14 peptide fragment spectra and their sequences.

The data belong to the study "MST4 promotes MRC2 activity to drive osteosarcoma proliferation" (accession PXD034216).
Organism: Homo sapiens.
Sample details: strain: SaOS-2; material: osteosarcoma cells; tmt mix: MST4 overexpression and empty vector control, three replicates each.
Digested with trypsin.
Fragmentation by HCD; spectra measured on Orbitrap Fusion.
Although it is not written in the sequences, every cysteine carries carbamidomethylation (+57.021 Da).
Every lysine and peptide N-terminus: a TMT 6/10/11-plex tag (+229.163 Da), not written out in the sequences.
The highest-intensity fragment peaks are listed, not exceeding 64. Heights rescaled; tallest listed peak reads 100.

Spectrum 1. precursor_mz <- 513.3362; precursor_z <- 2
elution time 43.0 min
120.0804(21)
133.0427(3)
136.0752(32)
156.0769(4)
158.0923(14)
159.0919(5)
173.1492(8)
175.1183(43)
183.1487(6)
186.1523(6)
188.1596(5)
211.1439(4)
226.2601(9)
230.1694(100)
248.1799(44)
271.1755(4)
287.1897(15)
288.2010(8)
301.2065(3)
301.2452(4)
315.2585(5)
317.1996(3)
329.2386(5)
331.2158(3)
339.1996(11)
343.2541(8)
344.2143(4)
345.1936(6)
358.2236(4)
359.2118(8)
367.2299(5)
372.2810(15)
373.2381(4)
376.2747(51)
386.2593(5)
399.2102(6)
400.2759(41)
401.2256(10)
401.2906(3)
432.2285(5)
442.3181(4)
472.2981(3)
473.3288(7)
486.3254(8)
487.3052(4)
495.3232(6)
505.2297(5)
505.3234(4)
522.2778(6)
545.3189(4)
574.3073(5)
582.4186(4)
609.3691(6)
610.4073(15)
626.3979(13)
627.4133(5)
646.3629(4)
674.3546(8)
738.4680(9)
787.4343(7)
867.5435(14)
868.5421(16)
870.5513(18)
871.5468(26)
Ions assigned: 175.1183 -> y1, 288.2010 -> y2, 626.3979 -> y5, 287.1897 -> b1, 400.2759 -> b2, 610.4073 -> b4, 738.4680 -> b5, 158.0923 -> y1-NH3, 271.1755 -> y2-NH3, 609.3691 -> y5-NH3, 372.2810 -> a2, 582.4186 -> a4, 339.1996 -> int PLQ, 230.1694 -> tag ion
Ranked matches:
  GIPLQLR | strong
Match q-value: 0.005

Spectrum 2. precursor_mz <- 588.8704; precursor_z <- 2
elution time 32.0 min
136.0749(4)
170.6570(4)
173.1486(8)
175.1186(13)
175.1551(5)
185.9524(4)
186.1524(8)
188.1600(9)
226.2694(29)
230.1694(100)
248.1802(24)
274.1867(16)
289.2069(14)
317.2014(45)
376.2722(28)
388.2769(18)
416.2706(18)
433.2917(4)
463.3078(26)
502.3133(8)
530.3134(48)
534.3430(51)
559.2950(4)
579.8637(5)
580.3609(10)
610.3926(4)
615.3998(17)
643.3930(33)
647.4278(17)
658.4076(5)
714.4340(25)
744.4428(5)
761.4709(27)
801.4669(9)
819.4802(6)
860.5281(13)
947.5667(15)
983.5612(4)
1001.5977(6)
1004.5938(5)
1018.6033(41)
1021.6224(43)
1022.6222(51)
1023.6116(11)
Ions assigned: 376.2722 -> y1, 463.3078 -> y2, 534.3430 -> y3, 647.4278 -> y4, 761.4709 -> y5, 317.2014 -> b1, 416.2706 -> b2, 530.3134 -> b3, 643.3930 -> b4, 714.4340 -> b5, 801.4669 -> b6, 744.4428 -> y5-NH3, 289.2069 -> a1, 388.2769 -> a2, 502.3133 -> a3, 615.3998 -> a4, 579.8637 -> precursor-H2O++, 580.3609 -> precursor-NH3++, 230.1694 -> tag ion
Ranked matches:
  SVNIASK | very strong
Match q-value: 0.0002

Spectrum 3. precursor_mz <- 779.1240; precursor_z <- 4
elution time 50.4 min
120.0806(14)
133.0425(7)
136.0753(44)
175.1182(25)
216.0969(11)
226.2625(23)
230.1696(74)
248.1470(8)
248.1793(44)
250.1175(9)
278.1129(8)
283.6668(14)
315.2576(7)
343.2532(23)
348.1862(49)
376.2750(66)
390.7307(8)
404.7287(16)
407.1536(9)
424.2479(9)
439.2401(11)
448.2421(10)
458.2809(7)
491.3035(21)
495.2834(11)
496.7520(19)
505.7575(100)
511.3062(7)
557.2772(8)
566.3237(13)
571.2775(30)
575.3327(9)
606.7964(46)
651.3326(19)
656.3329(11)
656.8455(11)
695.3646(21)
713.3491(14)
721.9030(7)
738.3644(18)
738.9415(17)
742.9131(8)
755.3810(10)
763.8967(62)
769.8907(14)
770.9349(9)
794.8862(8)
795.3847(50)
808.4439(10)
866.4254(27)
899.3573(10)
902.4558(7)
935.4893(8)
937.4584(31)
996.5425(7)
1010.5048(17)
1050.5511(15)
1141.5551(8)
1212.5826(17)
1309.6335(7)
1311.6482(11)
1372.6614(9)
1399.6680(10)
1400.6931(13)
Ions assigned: 376.2750 -> y1, 491.3035 -> y2, 651.3326 -> y3, 738.3644 -> y4, 795.3847 -> y5, 866.4254 -> y6, 937.4584 -> y7, 1050.5511 -> y8, 424.2479 -> b2, 495.2834 -> b3, 248.1470 -> b3++, 566.3237 -> b4, 283.6668 -> b4++, 695.3646 -> b5, 348.1862 -> b5++, 808.4439 -> b6, 404.7287 -> b6++, 448.2421 -> b7++, 1010.5048 -> b8, 505.7575 -> b8++, 1141.5551 -> b9, 571.2775 -> b9++, 1212.5826 -> b10, 606.7964 -> b10++, 1311.6482 -> b11, 656.3329 -> b11++, 713.3491 -> b12++, 794.8862 -> b13++, 439.2401 -> b7-H2O++, 496.7520 -> b8-H2O++, 216.0969 -> int NT, 250.1175 -> int NY-CO, 278.1129 -> int NY, 407.1536 -> int NYE, 133.0425 -> imm C(cam), 136.0753 -> imm Y, 230.1696 -> tag ion
Ranked matches:
  GHAAEISDMAVNYENTMIAAGSCDK | very strong
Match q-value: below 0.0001

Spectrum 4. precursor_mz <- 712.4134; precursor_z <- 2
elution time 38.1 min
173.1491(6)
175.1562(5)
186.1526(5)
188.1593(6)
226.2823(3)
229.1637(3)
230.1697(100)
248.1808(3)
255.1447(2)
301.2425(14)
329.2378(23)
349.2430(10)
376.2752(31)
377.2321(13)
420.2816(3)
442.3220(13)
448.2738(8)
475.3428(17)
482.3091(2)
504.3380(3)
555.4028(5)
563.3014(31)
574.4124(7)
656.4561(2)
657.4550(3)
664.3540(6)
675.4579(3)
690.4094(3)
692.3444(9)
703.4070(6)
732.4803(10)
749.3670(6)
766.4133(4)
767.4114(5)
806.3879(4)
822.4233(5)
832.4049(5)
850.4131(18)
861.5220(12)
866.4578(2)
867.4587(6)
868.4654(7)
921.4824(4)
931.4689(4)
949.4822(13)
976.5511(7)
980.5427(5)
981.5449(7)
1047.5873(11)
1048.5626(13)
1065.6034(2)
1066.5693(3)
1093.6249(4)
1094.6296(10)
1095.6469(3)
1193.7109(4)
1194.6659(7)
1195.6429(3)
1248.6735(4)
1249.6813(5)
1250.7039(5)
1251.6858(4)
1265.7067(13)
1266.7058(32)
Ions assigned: 376.2752 -> y1, 475.3428 -> y2, 574.4124 -> y3, 675.4579 -> y4, 732.4803 -> y5, 861.5220 -> y6, 976.5511 -> y7, 1047.5873 -> y8, 448.2738 -> b2, 563.3014 -> b3, 692.3444 -> b4, 749.3670 -> b5, 850.4131 -> b6, 949.4822 -> b7, 657.4550 -> y4-H2O, 832.4049 -> b6-H2O, 931.4689 -> b7-H2O, 349.2430 -> a1, 420.2816 -> a2, 664.3540 -> a4, 822.4233 -> a6, 921.4824 -> a7, 703.4070 -> precursor-H2O++, 230.1697 -> tag ion
Ranked matches:
  FADEGTVVK | very strong
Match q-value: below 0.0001

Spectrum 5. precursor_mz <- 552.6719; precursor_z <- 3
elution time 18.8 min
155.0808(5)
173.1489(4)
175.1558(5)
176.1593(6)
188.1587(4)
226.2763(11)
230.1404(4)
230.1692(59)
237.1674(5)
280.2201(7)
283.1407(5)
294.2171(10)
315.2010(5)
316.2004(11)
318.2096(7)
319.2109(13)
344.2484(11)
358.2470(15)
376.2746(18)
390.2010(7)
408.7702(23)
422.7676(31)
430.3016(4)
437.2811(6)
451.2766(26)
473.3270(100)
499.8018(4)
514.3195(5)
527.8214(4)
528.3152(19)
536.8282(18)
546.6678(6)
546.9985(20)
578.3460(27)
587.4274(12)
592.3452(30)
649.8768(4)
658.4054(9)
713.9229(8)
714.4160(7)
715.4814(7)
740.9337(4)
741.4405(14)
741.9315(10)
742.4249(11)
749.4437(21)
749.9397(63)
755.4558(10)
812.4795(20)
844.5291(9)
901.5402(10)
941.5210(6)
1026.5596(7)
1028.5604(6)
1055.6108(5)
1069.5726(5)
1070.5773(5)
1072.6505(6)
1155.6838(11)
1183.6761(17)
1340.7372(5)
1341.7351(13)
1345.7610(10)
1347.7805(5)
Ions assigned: 376.2746 -> y1, 473.3270 -> y2, 237.1674 -> y2++, 658.4054 -> y4, 755.4558 -> y5, 812.4795 -> y6, 941.5210 -> y7, 1069.5726 -> y8, 587.4274 -> b1, 294.2171 -> b1++, 715.4814 -> b2, 358.2470 -> b2++, 844.5291 -> b3, 422.7676 -> b3++, 901.5402 -> b4, 451.2766 -> b4++, 499.8018 -> b5++, 1055.6108 -> b6, 528.3152 -> b6++, 1183.6761 -> b7, 592.3452 -> b7++, 1155.6838 -> a7, 546.6678 -> precursor-H2O+++, 546.9985 -> precursor-NH3+++, 155.0808 -> int GP, 283.1407 -> int PGQ, 230.1692 -> tag ion, 1070.5773 -> y8 13C
Ranked matches:
  KQEGPGQPK | very strong
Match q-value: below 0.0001

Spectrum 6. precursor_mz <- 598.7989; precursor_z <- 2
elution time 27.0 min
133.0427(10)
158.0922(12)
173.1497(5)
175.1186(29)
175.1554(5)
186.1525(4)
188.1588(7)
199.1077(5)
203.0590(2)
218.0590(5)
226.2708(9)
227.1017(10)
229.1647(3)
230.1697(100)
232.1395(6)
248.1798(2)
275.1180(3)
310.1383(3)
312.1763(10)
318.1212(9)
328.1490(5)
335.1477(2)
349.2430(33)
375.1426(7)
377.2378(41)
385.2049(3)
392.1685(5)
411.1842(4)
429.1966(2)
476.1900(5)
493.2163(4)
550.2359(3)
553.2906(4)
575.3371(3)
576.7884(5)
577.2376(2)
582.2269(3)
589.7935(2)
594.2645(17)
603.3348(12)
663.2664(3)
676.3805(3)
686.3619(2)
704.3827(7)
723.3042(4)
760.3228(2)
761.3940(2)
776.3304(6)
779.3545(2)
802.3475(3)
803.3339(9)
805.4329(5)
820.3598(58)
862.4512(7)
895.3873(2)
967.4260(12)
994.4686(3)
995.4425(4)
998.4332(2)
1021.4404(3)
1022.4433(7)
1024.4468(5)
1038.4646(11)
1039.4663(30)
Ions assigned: 175.1186 -> y1, 335.1477 -> y2, 392.1685 -> y3, 493.2163 -> y4, 594.2645 -> y5, 723.3042 -> y6, 820.3598 -> y7, 377.2378 -> b1, 603.3348 -> b3, 704.3827 -> b4, 805.4329 -> b5, 862.4512 -> b6, 158.0922 -> y1-NH3, 318.1212 -> y2-NH3, 375.1426 -> y3-NH3, 476.1900 -> y4-NH3, 577.2376 -> y5-NH3, 802.3475 -> y7-H2O, 803.3339 -> y7-NH3, 686.3619 -> b4-H2O, 349.2430 -> a1, 575.3371 -> a3, 676.3805 -> a4, 589.7935 -> precursor-H2O++, 199.1077 -> int PE-CO, 218.0590 -> int GC, 227.1017 -> int PE, 310.1383 -> int PET-H2O, 328.1490 -> int PET, 429.1966 -> int PETT, 133.0427 -> imm C(cam), 230.1697 -> tag ion
Ranked matches:
  FPETTGCR | very strong
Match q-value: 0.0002

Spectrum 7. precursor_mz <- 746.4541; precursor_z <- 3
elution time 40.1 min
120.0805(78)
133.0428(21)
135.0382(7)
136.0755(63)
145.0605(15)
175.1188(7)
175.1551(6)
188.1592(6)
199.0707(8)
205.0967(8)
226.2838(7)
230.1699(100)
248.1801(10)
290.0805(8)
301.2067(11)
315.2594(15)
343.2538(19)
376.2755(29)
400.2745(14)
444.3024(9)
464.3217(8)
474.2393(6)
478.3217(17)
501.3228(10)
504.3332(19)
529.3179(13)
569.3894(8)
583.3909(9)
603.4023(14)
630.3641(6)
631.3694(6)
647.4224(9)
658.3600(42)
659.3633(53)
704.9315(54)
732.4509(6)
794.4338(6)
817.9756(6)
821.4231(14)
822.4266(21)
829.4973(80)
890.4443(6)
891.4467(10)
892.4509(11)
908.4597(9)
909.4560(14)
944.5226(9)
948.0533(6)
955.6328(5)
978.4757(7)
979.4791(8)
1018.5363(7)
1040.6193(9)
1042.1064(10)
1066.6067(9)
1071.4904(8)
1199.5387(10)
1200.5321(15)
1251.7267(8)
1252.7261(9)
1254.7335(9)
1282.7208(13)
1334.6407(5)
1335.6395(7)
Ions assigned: 376.2755 -> y1, 504.3332 -> y2, 603.4023 -> y3, 732.4509 -> y4, 829.4973 -> y5, 944.5226 -> y6, 1282.7208 -> y9, 948.0533 -> y13++, 343.2538 -> b1, 444.3024 -> b2, 501.3228 -> b3, 955.6328 -> b5, 478.3217 -> b5++, 583.3909 -> b7++, 647.4224 -> b8++, 704.9315 -> b9++, 817.9756 -> b11++, 315.2594 -> a1, 230.1699 -> tag ion
Ranked matches:
  ITGPKPLQDPEVQK | very strong
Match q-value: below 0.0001

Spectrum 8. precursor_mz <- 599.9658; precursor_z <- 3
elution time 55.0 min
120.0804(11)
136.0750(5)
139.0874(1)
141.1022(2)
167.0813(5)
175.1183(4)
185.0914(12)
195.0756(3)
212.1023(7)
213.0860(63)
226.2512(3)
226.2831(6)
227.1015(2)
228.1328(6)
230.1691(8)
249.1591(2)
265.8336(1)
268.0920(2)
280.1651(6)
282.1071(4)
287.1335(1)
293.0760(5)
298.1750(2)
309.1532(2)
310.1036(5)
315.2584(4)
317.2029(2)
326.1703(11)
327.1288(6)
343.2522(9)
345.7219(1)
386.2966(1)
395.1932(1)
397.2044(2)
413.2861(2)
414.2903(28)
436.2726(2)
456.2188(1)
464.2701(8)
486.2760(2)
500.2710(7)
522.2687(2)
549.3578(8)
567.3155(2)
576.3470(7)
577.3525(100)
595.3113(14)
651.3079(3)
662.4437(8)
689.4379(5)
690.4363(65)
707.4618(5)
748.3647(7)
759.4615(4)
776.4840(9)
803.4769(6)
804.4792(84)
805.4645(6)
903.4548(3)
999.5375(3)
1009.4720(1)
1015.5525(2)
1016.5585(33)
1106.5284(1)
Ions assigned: 175.1183 -> y1, 522.2687 -> y4, 651.3079 -> y5, 748.3647 -> y6, 1009.4720 -> y8, 1106.5284 -> y9, 317.2029 -> b1, 464.2701 -> b2, 595.3113 -> b3, 903.4548 -> b6, 287.1335 -> y2-NH3, 436.2726 -> a2, 567.3155 -> a3, 120.0804 -> imm F, 230.1691 -> tag ion
Ranked matches:
  SFMPPNFPEFAER | strong
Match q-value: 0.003

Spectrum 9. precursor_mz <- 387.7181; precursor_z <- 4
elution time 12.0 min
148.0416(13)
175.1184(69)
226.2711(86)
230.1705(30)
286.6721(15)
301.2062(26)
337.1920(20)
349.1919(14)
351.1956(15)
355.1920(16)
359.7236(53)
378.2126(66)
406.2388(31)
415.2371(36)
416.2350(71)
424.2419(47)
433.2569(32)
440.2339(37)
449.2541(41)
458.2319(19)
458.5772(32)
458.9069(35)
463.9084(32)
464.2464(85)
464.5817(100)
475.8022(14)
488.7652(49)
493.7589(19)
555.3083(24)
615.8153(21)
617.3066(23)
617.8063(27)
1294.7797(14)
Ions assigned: 175.1184 -> y1, 359.7236 -> y4++, 424.2419 -> y5++, 488.7652 -> y6++, 378.2126 -> y7+++, 301.2062 -> b1, 416.2350 -> b2, 286.6721 -> b3++, 351.1956 -> b4++, 458.5772 -> b8+++, 415.2371 -> y5-H2O++, 615.8153 -> y8-NH3++, 555.3083 -> b3-NH3, 230.1705 -> tag ion
Ranked matches:
  ADREEGKER | very strong
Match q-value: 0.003

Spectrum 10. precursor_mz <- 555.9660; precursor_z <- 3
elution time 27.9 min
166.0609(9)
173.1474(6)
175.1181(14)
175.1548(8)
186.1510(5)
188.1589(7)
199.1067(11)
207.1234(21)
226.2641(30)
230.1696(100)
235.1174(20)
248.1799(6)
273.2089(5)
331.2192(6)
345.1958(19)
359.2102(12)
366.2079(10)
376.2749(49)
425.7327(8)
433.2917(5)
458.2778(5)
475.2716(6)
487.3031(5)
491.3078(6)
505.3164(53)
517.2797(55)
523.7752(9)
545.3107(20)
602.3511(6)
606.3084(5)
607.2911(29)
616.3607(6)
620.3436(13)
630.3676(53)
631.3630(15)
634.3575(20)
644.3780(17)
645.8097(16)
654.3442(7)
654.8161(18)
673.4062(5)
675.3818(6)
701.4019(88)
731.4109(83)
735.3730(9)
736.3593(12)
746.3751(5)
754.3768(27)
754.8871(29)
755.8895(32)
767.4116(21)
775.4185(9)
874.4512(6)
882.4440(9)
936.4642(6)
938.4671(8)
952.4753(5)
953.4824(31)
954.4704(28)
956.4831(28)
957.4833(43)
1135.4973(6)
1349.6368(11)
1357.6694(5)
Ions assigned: 376.2749 -> y1, 491.3078 -> y2, 620.3436 -> y3, 735.3730 -> y4, 654.3442 -> y9++, 359.2102 -> b1, 458.2778 -> b2, 545.3107 -> b3, 644.3780 -> b4, 775.4185 -> b5, 523.7752 -> b7++, 645.8097 -> b9++, 874.4512 -> y5-NH3, 331.2192 -> a1, 230.1696 -> tag ion
Ranked matches:
  EVSVMRDEDK | strong
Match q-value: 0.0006

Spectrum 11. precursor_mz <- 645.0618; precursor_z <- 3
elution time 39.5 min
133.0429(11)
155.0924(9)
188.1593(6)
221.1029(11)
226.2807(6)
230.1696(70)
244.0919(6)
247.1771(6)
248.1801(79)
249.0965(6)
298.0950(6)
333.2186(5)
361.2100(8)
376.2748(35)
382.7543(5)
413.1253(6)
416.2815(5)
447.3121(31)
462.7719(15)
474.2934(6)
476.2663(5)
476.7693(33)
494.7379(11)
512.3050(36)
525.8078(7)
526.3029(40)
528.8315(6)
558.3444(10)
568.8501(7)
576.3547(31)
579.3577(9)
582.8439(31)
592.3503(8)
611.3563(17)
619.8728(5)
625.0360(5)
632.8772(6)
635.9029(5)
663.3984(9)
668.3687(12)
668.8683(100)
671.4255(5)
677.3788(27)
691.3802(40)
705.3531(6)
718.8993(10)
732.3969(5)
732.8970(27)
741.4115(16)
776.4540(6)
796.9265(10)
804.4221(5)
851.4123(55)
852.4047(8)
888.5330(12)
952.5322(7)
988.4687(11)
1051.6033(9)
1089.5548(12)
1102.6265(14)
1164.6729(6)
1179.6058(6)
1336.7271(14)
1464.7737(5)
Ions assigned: 376.2748 -> y1, 592.3503 -> y3, 1102.6265 -> y8, 361.2100 -> b1, 474.2934 -> b2, 416.2815 -> b3++, 528.8315 -> b5++, 579.3577 -> b6++, 635.9029 -> b7++, 671.4255 -> b8++, 333.2186 -> a1, 230.1696 -> tag ion
Ranked matches:
  MIKPQTLASEK | strong
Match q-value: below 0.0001

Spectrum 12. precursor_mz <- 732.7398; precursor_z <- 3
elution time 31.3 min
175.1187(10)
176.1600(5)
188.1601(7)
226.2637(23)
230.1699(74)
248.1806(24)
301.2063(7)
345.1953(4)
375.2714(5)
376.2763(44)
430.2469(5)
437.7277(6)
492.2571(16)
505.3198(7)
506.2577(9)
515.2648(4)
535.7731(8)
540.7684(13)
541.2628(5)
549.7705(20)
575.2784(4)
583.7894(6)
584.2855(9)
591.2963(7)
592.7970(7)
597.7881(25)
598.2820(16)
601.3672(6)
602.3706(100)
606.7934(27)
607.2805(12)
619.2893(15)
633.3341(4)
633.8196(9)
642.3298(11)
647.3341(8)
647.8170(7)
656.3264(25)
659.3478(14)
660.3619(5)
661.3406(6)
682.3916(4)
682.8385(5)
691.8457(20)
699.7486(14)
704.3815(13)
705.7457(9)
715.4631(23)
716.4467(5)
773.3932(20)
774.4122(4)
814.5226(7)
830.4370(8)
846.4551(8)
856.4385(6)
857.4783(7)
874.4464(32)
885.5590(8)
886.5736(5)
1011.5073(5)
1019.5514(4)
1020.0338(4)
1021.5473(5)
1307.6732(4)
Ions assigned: 376.2763 -> y1, 505.3198 -> y2, 602.3706 -> y3, 715.4631 -> y4, 814.5226 -> y5, 885.5590 -> y6, 301.2063 -> b1, 430.2469 -> b2, 659.3478 -> b4, 773.3932 -> b5, 874.4464 -> b6, 1011.5073 -> b7, 506.2577 -> b7++, 549.7705 -> b8++, 606.7934 -> b9++, 656.3264 -> b10++, 691.8457 -> b11++, 846.4551 -> b14++, 642.3298 -> b4-NH3, 856.4385 -> b6-H2O, 540.7684 -> b8-H2O++, 541.2628 -> b8-NH3++, 597.7881 -> b9-H2O++, 598.2820 -> b9-NH3++, 647.8170 -> b10-NH3++, 682.8385 -> b11-H2O++, 230.1699 -> tag ion
Ranked matches:
  AETQNTHSNVAVIPEK | very strong
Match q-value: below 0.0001

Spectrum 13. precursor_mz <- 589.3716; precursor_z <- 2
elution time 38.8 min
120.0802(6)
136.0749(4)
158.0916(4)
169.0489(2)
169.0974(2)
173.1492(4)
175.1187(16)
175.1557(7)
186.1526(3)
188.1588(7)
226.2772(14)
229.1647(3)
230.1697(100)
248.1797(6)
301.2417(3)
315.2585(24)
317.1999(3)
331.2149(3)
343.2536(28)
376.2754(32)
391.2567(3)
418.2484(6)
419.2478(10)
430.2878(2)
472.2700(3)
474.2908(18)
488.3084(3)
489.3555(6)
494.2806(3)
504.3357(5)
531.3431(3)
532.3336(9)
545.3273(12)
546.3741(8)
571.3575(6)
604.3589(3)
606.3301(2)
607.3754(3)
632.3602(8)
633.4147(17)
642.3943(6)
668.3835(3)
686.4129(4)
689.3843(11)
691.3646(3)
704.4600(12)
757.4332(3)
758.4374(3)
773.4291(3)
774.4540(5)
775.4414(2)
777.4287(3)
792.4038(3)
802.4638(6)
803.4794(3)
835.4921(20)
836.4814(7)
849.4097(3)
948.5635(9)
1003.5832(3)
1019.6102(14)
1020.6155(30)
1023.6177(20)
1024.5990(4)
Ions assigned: 376.2754 -> y1, 489.3555 -> y2, 546.3741 -> y3, 633.4147 -> y4, 704.4600 -> y5, 835.4921 -> y6, 418.2484 -> y6++, 343.2536 -> b1, 474.2908 -> b2, 545.3273 -> b3, 632.3602 -> b4, 689.3843 -> b5, 802.4638 -> b6, 315.2585 -> a1, 230.1697 -> tag ion
Ranked matches:
  IMASGIK | very strong
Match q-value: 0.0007

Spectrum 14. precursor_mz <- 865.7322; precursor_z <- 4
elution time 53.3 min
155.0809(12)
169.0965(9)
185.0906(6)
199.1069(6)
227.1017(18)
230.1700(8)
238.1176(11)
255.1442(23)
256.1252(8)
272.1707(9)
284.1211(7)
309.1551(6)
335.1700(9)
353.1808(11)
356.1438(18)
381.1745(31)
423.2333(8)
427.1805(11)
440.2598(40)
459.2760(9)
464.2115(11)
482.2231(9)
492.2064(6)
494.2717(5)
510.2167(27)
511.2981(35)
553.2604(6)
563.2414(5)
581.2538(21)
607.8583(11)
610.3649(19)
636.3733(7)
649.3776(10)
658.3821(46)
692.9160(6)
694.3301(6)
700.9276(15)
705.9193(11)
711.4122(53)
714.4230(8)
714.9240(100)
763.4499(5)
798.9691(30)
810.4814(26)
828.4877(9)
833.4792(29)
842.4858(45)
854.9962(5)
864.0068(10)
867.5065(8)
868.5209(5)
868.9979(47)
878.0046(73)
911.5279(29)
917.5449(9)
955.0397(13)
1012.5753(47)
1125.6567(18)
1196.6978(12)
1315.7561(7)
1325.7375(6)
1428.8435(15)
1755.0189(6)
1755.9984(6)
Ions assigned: 272.1707 -> y2, 440.2598 -> y4, 511.2981 -> y5, 610.3649 -> y6, 711.4122 -> y7, 810.4814 -> y8, 911.5279 -> y9, 1012.5753 -> y10, 1125.6567 -> y11, 1196.6978 -> y12, 1325.7375 -> y13, 917.5449 -> b5, 459.2760 -> b5++, 607.8583 -> b8++, 1315.7561 -> b9, 658.3821 -> b9++, 1428.8435 -> b10, 714.9240 -> b10++, 763.4499 -> b11++, 798.9691 -> b12++, 842.4858 -> b13++, 878.0046 -> b14++, 955.0397 -> b16++, 255.1442 -> y2-NH3, 423.2333 -> y4-NH3, 494.2717 -> y5-NH3, 649.3776 -> b9-H2O++, 705.9193 -> b10-H2O++, 833.4792 -> b13-H2O++, 868.9979 -> b14-H2O++, 155.0809 -> int PG, 169.0965 -> int PA, 185.0906 -> int PS, 199.1069 -> int PE-CO, 227.1017 -> int PE, 284.1211 -> int GPE, 356.1438 -> int PEE, 381.1745 -> int PGPE, 427.1805 -> int PEEA, 510.2167 -> int PGPEE, 581.2538 -> int PGPEEA, 230.1700 -> tag ion
Ranked matches:
  GSEGKPSLTLPASAPGPEEALTTVTVAPAPR | very strong
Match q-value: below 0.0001